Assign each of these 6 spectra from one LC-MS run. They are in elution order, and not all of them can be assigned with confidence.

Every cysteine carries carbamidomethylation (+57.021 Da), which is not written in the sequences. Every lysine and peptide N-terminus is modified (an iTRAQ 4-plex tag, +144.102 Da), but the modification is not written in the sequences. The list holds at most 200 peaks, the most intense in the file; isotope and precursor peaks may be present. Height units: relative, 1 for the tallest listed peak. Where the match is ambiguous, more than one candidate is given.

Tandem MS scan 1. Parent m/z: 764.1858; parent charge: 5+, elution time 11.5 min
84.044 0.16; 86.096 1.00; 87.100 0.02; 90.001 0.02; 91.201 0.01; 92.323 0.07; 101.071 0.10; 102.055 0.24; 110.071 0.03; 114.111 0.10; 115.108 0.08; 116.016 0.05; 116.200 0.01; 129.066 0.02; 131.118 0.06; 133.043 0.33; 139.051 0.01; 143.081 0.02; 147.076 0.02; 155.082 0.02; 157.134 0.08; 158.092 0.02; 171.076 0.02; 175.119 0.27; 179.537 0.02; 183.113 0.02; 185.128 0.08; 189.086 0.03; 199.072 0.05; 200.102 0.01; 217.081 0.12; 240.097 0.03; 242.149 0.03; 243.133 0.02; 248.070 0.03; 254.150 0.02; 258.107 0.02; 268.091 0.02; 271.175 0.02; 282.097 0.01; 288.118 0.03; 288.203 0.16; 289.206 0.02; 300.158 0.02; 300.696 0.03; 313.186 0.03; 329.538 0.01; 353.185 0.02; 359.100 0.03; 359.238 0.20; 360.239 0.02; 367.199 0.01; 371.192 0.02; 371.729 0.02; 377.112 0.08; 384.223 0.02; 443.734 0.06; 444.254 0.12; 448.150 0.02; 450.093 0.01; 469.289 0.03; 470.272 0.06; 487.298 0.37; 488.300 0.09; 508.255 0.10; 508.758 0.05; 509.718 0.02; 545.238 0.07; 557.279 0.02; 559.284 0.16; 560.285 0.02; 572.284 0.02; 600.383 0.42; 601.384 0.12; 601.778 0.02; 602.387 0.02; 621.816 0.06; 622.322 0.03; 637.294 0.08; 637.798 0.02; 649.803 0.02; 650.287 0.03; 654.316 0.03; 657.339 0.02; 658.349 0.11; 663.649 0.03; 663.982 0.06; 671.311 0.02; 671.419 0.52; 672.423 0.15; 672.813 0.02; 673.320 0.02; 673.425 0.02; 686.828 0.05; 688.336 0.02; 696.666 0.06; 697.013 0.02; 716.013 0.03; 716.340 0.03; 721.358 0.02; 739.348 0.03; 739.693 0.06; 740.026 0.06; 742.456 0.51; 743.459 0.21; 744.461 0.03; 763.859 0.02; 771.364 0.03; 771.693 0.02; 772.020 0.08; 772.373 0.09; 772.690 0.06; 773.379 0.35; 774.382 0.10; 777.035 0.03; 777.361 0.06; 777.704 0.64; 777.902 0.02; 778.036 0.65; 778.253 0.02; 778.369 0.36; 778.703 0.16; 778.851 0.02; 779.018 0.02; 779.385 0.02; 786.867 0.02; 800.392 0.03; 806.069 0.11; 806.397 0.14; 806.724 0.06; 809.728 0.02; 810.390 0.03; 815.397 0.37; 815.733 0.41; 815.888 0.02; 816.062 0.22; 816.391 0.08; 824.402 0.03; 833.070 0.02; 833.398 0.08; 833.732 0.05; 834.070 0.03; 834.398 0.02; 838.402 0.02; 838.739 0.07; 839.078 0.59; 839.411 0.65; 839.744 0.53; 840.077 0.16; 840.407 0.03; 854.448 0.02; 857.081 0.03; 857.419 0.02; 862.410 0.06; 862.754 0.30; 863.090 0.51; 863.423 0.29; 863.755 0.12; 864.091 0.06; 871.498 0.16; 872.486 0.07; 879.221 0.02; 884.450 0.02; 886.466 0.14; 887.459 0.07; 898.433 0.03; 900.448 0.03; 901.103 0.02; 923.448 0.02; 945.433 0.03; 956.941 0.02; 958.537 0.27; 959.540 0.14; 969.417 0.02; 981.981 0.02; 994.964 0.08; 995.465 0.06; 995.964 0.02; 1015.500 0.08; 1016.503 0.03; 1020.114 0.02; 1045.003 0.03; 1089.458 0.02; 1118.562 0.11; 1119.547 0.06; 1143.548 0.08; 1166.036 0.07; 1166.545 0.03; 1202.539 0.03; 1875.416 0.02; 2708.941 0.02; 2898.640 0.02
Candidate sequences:
1. LADDVDLEQVANETHGHVGADLAALCSEAALQAIR [confident, 99%]
Fragment assignments: 175.119 [y1], 288.203 [y2], 359.238 [y3], 487.298 [y4], 600.383 [y5], 300.696 [y5²⁺], 671.419 [y6], 742.456 [y7], 371.729 [y7²⁺], 871.498 [y8], 958.537 [y9], 1118.562 [y10], 444.254 [b3], 559.284 [b4], 658.349 [b5], 773.379 [b6], 886.466 [b7], 1015.500 [b8], 1143.548 [b9], 994.964 [b17²⁺], 663.649 [b17³⁺], 696.666 [b18³⁺], 1166.036 [b21²⁺], 777.704 [b21³⁺], 815.397 [b22³⁺], 839.078 [b23³⁺], 862.754 [b24³⁺], 900.448 [b25³⁺], 158.092 [y1-NH3], 271.175 [y2-NH3], 469.289 [y4-H2O], 470.272 [y4-NH3], 129.066 [int GA], 143.081 [int AA], 157.134 [int LA-CO], 185.128 [int LA], 189.086 [int SE-CO], 199.072 [int SE-H2O], 200.102 [int QA], 217.081 [int SE], 240.097 [int EQ-H2O], 242.149 [int LQ], 243.133 [int LE], 248.070 [int CS], 258.107 [int EQ], 288.118 [int SEA], 313.186 [int ALQ], 359.100 [int CSE-H2O], 371.192 [int LEQ], 377.112 [int CSE], 384.223 [int AALQ], 448.150 [int CSEA], 84.044 [imm E-H2O], 86.096 [imm L/I], 101.071 [imm Q], 102.055 [imm E], 110.071 [imm H], 133.043 [imm C(cam)], 114.111 [tag reporter], 115.108 [tag reporter], 87.100 [imm L/I isotope], 289.206 [y2 isotope], 360.239 [y3 isotope], 488.300 [y4 isotope], 560.285 [b4 isotope], 601.384 [y5 isotope], 602.387 [y5 2nd isotope], 663.982 [b17³⁺ isotope], 672.423 [y6 isotope], 673.425 [y6 2nd isotope], 743.459 [y7 isotope], 744.461 [y7 2nd isotope], 774.382 [b6 isotope], 778.036 [b21³⁺ isotope], 778.369 [b21³⁺ 2nd isotope], 778.703 [b21³⁺ 3rd isotope], 815.733 [b22³⁺ isotope], 816.062 [b22³⁺ 2nd isotope], 816.391 [b22³⁺ 3rd isotope], 839.411 [b23³⁺ isotope], 839.744 [b23³⁺ 2nd isotope], 840.077 [b23³⁺ 3rd isotope], 863.090 [b24³⁺ isotope], 863.423 [b24³⁺ 2nd isotope], 863.755 [b24³⁺ 3rd isotope], 959.540 [y9 isotope], 995.465 [b17²⁺ isotope], 995.964 [b17²⁺ 2nd isotope], 1016.503 [b8 isotope], 1166.545 [b21²⁺ isotope]

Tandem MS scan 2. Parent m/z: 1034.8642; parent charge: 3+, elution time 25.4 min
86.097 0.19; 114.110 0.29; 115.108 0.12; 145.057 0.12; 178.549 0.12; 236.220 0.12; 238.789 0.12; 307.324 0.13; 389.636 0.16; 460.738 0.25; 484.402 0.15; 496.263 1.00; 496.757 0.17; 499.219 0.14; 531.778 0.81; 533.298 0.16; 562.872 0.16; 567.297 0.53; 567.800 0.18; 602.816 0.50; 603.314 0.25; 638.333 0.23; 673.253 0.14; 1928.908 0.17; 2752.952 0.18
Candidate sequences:
1. SGTISTSAAAAAAALEASNASSYLTSASSLAR [tentative, 60%]
Fragment assignments: 533.298 [y5], 86.097 [imm L/I], 114.110 [tag reporter], 115.108 [tag reporter]

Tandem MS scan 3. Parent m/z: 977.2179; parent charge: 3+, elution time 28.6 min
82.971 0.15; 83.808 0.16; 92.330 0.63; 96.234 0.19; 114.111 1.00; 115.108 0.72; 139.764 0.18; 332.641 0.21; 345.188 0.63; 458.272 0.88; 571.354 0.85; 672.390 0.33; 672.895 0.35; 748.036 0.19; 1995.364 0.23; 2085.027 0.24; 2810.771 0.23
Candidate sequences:
1. AEIIHHLADLLTDQRDEILLANK [tentative, 60%]
Fragment assignments: 672.390 [y10²⁺], 345.188 [b2], 458.272 [b3], 571.354 [b4], 114.111 [tag reporter], 115.108 [tag reporter], 672.895 [y10²⁺ isotope]

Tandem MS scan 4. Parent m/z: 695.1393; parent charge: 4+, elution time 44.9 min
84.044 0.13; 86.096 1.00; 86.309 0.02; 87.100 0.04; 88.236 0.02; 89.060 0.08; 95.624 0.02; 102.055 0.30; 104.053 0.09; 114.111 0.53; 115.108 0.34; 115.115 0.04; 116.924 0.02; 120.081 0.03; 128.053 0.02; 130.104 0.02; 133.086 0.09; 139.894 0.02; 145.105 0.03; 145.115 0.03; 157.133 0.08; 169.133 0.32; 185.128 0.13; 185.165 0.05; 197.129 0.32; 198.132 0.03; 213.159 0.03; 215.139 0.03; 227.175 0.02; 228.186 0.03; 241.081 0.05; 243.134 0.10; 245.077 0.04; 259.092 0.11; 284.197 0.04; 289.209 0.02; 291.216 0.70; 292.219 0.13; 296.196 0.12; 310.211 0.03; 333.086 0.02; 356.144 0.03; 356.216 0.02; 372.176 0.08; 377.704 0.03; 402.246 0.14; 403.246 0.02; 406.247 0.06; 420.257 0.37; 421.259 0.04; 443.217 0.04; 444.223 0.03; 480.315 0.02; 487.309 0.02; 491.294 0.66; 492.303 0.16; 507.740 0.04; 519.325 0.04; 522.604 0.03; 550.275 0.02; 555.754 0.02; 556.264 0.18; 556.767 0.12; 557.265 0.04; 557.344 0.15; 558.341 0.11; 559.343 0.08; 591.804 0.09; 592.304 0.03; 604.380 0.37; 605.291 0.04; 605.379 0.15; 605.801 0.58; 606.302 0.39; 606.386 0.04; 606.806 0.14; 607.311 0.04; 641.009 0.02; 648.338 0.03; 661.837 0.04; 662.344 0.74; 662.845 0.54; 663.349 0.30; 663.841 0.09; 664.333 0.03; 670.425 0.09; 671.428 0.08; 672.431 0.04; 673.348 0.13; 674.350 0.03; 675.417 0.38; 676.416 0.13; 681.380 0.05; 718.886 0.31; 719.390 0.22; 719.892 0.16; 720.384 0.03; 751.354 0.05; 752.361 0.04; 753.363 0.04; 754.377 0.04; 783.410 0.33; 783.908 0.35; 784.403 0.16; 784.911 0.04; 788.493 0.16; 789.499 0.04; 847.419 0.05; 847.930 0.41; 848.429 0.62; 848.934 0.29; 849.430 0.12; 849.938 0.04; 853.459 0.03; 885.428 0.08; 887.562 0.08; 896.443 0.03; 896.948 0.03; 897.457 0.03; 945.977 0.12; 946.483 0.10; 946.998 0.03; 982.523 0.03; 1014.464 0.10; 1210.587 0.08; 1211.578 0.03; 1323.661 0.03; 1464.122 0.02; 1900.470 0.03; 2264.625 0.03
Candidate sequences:
1. AWRDPDEPVLLEEPVVLALAEK [confident, 99%]
Fragment assignments: 291.216 [y1], 420.257 [y2], 491.294 [y3], 604.380 [y4], 675.417 [y5], 788.493 [y6], 887.562 [y7], 673.348 [b4], 885.428 [b6], 443.217 [b6²⁺], 1014.464 [b7], 507.740 [b7²⁺], 556.264 [b8²⁺], 1210.587 [b9], 605.801 [b9²⁺], 1323.661 [b10], 662.344 [b10²⁺], 718.886 [b11²⁺], 783.410 [b12²⁺], 847.930 [b13²⁺], 896.443 [b14²⁺], 945.977 [b15²⁺], 402.246 [y2-H2O], 753.363 [b5-NH3], 157.133 [int LA-CO], 169.133 [int PV-CO], 185.128 [int LA], 185.165 [int VL-CO], 197.129 [int PV], 213.159 [int VL], 215.139 [int LE-CO], 227.175 [int LL], 241.081 [int EE-H2O], 243.134 [int LE], 245.077 [int DE], 259.092 [int EE], 284.197 [int VLA], 296.196 [int PVV], 310.211 [int PVL], 356.144 [int EEP], 356.216 [int LLE], 372.176 [int LEE], 480.315 [int PVVLA], 681.380 [int PVLLEE], 84.044 [imm E-H2O], 86.096 [imm L/I], 102.055 [imm E], 114.111 [tag reporter], 115.108 [tag reporter], 115.115 [tag reporter], 87.100 [imm L/I isotope], 198.132 [int PV isotope], 292.219 [y1 isotope], 403.246 [y2-H2O isotope], 421.259 [y2 isotope], 556.767 [b8²⁺ isotope], 557.265 [b8²⁺ 2nd isotope], 605.379 [y4 isotope], 606.302 [b9²⁺ isotope], 606.386 [y4 2nd isotope], 606.806 [b9²⁺ 2nd isotope], 607.311 [b9²⁺ 3rd isotope], 662.845 [b10²⁺ isotope], 663.349 [b10²⁺ 2nd isotope], 674.350 [b4 isotope], 676.416 [y5 isotope], 719.390 [b11²⁺ isotope], 719.892 [b11²⁺ 2nd isotope], 783.908 [b12²⁺ isotope], 784.403 [b12²⁺ 2nd isotope], 784.911 [b12²⁺ 3rd isotope], 789.499 [y6 isotope], 848.429 [b13²⁺ isotope], 848.934 [b13²⁺ 2nd isotope], 849.430 [b13²⁺ 3rd isotope], 896.948 [b14²⁺ isotope], 897.457 [b14²⁺ 2nd isotope], 946.483 [b15²⁺ isotope]

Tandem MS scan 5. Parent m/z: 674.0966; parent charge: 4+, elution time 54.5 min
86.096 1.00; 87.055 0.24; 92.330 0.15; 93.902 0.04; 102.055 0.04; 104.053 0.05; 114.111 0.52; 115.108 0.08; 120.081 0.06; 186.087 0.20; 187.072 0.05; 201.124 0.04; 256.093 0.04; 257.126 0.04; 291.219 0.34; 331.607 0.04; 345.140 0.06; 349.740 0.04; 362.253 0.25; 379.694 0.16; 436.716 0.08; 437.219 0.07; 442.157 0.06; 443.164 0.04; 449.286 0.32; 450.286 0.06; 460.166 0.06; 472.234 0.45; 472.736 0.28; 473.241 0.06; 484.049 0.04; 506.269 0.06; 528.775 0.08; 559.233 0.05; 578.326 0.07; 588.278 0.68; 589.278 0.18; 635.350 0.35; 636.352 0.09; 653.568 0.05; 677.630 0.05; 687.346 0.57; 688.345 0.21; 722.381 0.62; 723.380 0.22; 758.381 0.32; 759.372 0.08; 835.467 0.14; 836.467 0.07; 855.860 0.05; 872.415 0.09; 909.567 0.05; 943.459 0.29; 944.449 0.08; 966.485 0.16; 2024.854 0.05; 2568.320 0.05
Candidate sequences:
1. AEAGDVANAILDGTDAVMLSGESAK [confident, 99%]
Fragment assignments: 291.219 [y1], 362.253 [y2], 449.286 [y3], 578.326 [y4], 635.350 [y5], 722.381 [y6], 835.467 [y7], 588.278 [b5], 687.346 [b6], 758.381 [b7], 872.415 [b8], 943.459 [b9], 186.087 [int AN], 187.072 [int DA], 201.124 [int LS], 257.126 [int ANA], 345.140 [int GTDA], 86.096 [imm L/I], 87.055 [imm N], 102.055 [imm E], 104.053 [imm M], 114.111 [tag reporter], 115.108 [tag reporter], 450.286 [y3 isotope], 589.278 [b5 isotope], 636.352 [y5 isotope], 688.345 [b6 isotope], 723.380 [y6 isotope], 836.467 [y7 isotope]

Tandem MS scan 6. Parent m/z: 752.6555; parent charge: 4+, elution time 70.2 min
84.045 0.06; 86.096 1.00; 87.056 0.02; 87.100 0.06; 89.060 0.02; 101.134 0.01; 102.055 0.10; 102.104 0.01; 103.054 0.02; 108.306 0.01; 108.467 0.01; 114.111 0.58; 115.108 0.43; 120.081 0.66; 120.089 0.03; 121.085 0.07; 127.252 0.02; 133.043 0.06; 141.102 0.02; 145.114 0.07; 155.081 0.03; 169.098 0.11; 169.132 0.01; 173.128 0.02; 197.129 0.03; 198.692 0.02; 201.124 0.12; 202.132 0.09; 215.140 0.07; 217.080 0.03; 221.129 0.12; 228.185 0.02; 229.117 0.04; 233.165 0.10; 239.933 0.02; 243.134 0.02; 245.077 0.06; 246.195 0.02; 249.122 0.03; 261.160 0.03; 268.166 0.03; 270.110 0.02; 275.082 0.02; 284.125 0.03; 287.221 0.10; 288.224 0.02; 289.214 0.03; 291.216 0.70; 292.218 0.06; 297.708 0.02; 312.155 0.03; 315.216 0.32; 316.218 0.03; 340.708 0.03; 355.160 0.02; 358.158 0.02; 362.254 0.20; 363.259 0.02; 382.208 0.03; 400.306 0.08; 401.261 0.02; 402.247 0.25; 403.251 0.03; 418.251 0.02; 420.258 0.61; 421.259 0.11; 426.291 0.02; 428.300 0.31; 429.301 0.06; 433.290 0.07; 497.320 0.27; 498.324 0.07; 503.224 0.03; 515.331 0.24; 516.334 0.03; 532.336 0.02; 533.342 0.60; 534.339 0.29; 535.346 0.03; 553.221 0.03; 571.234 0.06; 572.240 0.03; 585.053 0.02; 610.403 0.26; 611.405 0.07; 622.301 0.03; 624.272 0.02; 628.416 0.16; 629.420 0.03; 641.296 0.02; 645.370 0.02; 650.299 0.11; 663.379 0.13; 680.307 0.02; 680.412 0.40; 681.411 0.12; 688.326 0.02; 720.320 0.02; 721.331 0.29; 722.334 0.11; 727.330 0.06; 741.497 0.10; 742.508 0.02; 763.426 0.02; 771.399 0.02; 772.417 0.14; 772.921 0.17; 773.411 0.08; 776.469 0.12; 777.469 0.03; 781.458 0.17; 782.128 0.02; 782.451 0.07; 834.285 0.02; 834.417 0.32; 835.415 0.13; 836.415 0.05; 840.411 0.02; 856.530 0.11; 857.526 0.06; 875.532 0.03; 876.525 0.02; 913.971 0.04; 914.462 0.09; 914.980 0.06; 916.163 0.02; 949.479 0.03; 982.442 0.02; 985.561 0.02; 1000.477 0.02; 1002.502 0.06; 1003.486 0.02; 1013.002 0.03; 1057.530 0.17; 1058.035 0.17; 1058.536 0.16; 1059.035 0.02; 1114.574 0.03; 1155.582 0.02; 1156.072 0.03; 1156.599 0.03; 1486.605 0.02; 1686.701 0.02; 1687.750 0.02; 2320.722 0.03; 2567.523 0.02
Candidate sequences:
1. GIISILDEECLRPGEATDLTFLEK [confident, 99%]
Fragment assignments: 291.216 [y1], 420.258 [y2], 533.342 [y3], 680.412 [y4], 340.708 [y4²⁺], 781.458 [y5], 202.132 [b1], 315.216 [b2], 428.300 [b3], 515.331 [b4], 628.416 [b5], 741.497 [b6], 856.530 [b7], 985.561 [b8], 772.417 [b12²⁺], 913.971 [b15²⁺], 1057.530 [b18²⁺], 402.247 [y2-H2O], 663.379 [y4-NH3], 497.320 [b4-H2O], 610.403 [b5-H2O], 1155.582 [b20-H2O²⁺], 287.221 [a2], 400.306 [a3], 155.081 [int PG], 173.128 [int IS-CO], 197.129 [int LT-H2O], 201.124 [int IS], 215.140 [int LT], 217.080 [int TD], 221.129 [int TF-CO], 229.117 [int LD], 233.165 [int FL-CO], 243.134 [int LE], 245.077 [int DE], 249.122 [int TF], 261.160 [int FL], 284.125 [int PGE], 355.160 [int PGEA], 571.234 [int PGEATD], 84.045 [imm E-H2O], 86.096 [imm L/I], 102.055 [imm E], 120.081 [imm F], 133.043 [imm C(cam)], 114.111 [tag reporter], 115.108 [tag reporter], 87.100 [imm L/I isotope], 121.085 [imm F isotope], 288.224 [a2 isotope], 292.218 [y1 isotope], 316.218 [b2 isotope], 403.251 [y2-H2O isotope], 421.259 [y2 isotope], 429.301 [b3 isotope], 498.324 [b4-H2O isotope], 516.334 [b4 isotope], 572.240 [int PGEATD isotope], 611.405 [b5-H2O isotope], 629.420 [b5 isotope], 681.411 [y4 isotope], 772.921 [b12²⁺ isotope], 857.526 [b7 isotope], 1058.035 [b18²⁺ isotope], 1058.536 [b18²⁺ 2nd isotope], 1059.035 [b18²⁺ 3rd isotope]

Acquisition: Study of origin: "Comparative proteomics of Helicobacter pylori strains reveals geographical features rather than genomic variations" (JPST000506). The study profiles the whole proteomes of 7 Helicobacter pylori strains by LC-MS/MS. It searches the data against a non-redundant tryptic peptide database built from 52 sequenced H. pylori genomes, so that strains without a sequenced genome can also be analysed. Strains are clustered by proteome profile and compared with genome-based clustering, and phosphorylation sites are identified. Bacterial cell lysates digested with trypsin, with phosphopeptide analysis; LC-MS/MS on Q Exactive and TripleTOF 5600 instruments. Sample conditions: organism: Helicobacter pylori. Proteins were subjected to digestion with trypsin.